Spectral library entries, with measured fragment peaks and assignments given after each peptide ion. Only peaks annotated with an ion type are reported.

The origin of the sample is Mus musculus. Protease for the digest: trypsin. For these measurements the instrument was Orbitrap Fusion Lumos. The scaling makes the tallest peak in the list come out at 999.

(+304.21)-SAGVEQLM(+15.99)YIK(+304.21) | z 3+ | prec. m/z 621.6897
136.076	160	immonium Y
240.098	93	internal-EQ-H2O
258.109	56	internal-EQ
305.214	288	intact tag
451.320	999	y1
463.284	88	b2
520.305	426	b3
564.404	323	y2
591.379	115	a4
619.373	592	b4
727.467	233	y3
748.416	513	b5
810.504	97	y4-CH4SO
876.474	406	b6
Confidence: 99%

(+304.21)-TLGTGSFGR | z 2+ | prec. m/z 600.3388
112.087	150	immonium R-NH3
120.081	566	immonium F
158.092	405	y1-NH3
175.119	891	y1
215.114	162	y2-NH3
305.214	872	intact tag
362.182	205	y3-NH3
406.262	310	b1
523.262	176	y5
548.372	961	a3
576.367	173	b3
681.331	192	y7
734.437	203	b5
794.413	314	y8
803.456	180	b6-H2O
1199.670	999	parent
Confidence: 99%

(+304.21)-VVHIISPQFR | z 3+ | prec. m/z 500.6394
110.071	224	immonium H
120.081	679	immonium F
175.119	67	y1
305.214	230	intact tag
376.288	243	a1
404.283	999	b1
503.351	346	b2
634.331	118	y5
640.410	170	b3
747.415	193	y6
860.499	77	y7
1499.905	88	parent
Confidence: 99%

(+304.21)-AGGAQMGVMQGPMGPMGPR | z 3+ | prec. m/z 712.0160
175.119	181	y1
272.171	103	y2
305.214	284	intact tag
329.193	90	y3
376.251	239	b1
433.273	118	b2
490.294	436	b3
533.338	90	a4
557.286	138	y5
561.331	600	b4
614.307	255	y6
661.392	102	a5
689.390	999	b5
745.347	94	y7
820.430	244	b6
842.400	380	y8
877.451	620	b7
899.421	657	y9
976.520	125	b8
1010.455	131	y10-NH3
1027.479	270	y10
1158.520	298	y11
Confidence: 99%

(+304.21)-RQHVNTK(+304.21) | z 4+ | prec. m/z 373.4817
110.071	999	immonium H
231.161	143	b1++
305.214	526	intact tag
451.320	515	y1
561.379	114	a2
572.347	98	b2-NH3
589.374	243	b2
698.438	687	a3
709.406	72	b3-NH3
726.433	504	b3
939.542	65	b5
Confidence: 99%